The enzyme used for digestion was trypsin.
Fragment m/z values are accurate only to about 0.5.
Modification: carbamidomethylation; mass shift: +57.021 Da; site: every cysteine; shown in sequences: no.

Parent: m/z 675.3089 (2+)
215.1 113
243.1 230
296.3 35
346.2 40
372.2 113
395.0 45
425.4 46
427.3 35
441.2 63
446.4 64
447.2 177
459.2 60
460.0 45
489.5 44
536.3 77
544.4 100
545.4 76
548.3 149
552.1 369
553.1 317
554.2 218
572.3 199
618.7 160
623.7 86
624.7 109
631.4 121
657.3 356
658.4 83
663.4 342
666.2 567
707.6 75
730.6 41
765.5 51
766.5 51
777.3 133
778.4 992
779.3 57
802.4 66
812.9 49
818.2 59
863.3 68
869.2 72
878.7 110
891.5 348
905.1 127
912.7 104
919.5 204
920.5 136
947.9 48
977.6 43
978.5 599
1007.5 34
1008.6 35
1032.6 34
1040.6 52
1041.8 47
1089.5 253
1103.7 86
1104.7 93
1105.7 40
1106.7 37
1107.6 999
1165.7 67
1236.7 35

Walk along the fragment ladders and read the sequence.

The precursor at m/z 675.3089 with charge 2+ has a neutral mass of 1348.603 Da.

Start at 19.018 (water plus a proton) and follow the y series from the C-terminus:
y ion 447.2: +428.2 = a gap (residues unknown)
y ion 548.3: +101.1 = T
y ion 663.4: +115.1 = D
y ion 778.4: +115.0 = D
y ion 891.5: +113.1 = L/I
y ion 978.5: +87.0 = S
y ion 1107.6: +129.1 = E
y ion 1236.7: +129.1 = E
Step from the last y ion to MH+: 112.9 = L/I

b ladder, starting at 1.007 for a proton, read from the N-terminus:
b2 243.1: +242.1 = a gap that could be E + L/I, or K/Q + N
b3 372.2: +129.1 = E
b4 459.2: +87.0 = S
b5 572.3: +113.1 = L/I
b7 802.4: +230.1 = a gap that could be D + D, or E + T, or M + V

Partial sequence: LEESLDDT{428.2}. Read L as L or I.

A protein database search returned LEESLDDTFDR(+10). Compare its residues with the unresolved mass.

Gap 428.2 -> FDR(+10) (428.205)
Total: 1348.602 Da calculated, 1348.603 Da from the precursor.

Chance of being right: 99%
Labelled peaks: y3 +FDR(+10) (447.2), y4 +T (548.3), y5 +D (663.4), y6 +D (778.4), y7 +L (891.5), y7 2+ (446.4), y8 +S (978.5), y9 +E (1107.6), y10 +E (1236.7), y10 2+ (618.7), b2 +LE (243.1), b3 +E (372.2), b4 +S (459.2), b5 +L (572.3), b7 +DD (802.4), y9-H2O (1089.5), b4-H2O (441.2), b9-H2O (1032.6), a2 (215.1), a5 (544.4), precursor-H2O 2+ (666.2), y6 isotope (779.3)